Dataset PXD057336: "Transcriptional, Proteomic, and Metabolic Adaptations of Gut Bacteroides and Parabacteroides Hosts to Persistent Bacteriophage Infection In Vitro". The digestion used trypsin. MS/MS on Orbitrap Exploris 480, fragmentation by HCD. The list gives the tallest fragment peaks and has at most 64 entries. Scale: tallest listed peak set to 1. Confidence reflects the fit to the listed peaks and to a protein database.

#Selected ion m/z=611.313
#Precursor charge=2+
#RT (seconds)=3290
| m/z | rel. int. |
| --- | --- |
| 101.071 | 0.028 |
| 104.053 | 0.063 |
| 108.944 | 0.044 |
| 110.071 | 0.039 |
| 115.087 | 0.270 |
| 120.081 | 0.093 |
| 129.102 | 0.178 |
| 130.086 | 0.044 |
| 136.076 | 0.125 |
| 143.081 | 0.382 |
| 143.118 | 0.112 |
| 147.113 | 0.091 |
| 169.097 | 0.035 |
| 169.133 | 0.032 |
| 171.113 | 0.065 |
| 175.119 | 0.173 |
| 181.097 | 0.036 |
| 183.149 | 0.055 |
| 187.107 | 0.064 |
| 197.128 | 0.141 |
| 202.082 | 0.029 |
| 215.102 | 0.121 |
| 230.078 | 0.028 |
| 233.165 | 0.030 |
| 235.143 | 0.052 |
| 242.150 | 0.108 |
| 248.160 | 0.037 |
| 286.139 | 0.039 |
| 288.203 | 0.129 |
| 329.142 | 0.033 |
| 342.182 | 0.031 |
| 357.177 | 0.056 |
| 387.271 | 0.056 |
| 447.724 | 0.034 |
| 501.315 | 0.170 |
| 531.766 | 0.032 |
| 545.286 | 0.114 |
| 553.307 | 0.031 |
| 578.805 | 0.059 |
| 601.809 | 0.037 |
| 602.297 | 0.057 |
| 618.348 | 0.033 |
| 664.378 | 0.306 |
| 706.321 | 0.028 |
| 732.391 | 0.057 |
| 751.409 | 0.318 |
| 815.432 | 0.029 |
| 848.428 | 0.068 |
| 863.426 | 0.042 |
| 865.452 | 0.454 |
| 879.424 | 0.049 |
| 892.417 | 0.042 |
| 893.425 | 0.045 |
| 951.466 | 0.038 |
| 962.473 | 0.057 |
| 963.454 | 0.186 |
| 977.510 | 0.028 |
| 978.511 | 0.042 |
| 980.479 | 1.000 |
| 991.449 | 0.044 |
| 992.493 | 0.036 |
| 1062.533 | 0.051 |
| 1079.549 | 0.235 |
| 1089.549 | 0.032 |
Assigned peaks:
| m/z | ion |
|---|---|
| 175.119 | y1 +R |
| 288.203 | y2 +L |
| 387.271 | y3 +V |
| 501.315 | y4 +N |
| 664.378 | y5 +Y |
| 751.409 | y6 +S |
| 865.452 | y7 +N |
| 980.479 | y8 +D |
| 1079.549 | y9 +V |
| 143.081 | b2 +AA |
| 242.150 | b3 +V |
| 357.177 | b4 +D |
| 848.428 | y7-17 |
| 962.473 | y8-18 |
| 963.454 | y8-17 |
| 531.766 | y9-17(2+) |
| 115.087 | a2 |
| 143.118 | int AV-28 |
| 171.113 | int AV |
| 187.107 | int VD-28 |
| 202.082 | int NS |
| 215.102 | int VD |
| 230.078 | int DN |
| 286.139 | int AVD |
| 136.076 | imm. Y |
Ranking: {"AAVDNSYNVLR": "firm, 99%"}
Elemental formula: C52H84N16O18 | Calculated mass: 1220.6149 Da | Explained intensity: 70% | Precursor neutral mass: 1220.611 Da | Order not fixed by the main ion series: none
Likely co-fragmented peptide: MPIM(+15.99)NGLEATK [z=2] - y1 147.113, y2 248.160, b3 342.182, y6 618.348, y7 732.391, y8 879.424